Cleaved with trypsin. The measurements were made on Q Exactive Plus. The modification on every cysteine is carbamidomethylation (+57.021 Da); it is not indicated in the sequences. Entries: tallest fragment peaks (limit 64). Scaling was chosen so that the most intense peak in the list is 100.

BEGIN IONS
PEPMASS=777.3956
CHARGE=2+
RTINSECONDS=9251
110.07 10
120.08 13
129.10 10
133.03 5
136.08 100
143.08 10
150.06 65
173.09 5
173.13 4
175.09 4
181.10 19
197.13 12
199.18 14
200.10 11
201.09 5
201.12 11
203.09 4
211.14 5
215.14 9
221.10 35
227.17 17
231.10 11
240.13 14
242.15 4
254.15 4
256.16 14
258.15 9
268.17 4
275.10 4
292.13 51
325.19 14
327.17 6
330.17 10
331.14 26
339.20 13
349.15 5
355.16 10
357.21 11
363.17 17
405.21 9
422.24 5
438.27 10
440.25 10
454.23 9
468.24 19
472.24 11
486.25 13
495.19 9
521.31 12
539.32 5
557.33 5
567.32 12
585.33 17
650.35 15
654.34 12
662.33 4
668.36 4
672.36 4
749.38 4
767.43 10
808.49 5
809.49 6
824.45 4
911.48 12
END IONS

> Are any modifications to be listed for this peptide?
No, none.

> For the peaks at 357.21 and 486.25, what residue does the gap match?
Observed difference: 129.04. Matching residue: glutamate (E). Residue mass: 129.04.

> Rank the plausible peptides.
AALTEVSLGSIYQAM
Match probability: 99%

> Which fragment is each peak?
150.06 → y1
221.10 → y2
349.15 → y3
143.08 → b2
256.16 → b3
357.21 → b4
486.25 → b5
585.33 → b6
672.36 → b7
203.09 → y2-H2O
331.14 → y3-H2O
495.19 → y4-NH3
339.20 → b4-H2O
468.24 → b5-H2O
567.32 → b6-H2O
654.34 → b7-H2O
767.43 → b8-H2O
824.45 → b9-H2O
911.48 → b10-H2O
557.33 → a6
173.13 → int SL-CO
197.13 → int LT-H2O
200.10 → int QA
201.12 → int SL
215.14 → int LT
231.10 → int TE
240.13 → int SLG-H2O
258.15 → int SLG
292.13 → int YQ
330.17 → int TEV
363.17 → int YQA
405.21 → int IYQ
136.08 → Imm-Y

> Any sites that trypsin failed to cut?
It has none.

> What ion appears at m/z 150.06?
Assignment for m/z 150.06: y1, i.e. the last residue (M), charge 1+.

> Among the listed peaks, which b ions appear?
b2, b3, b4, b5, b6 and b7.

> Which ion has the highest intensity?
m/z 136.08 is Imm-Y: the immonium ion of tyrosine.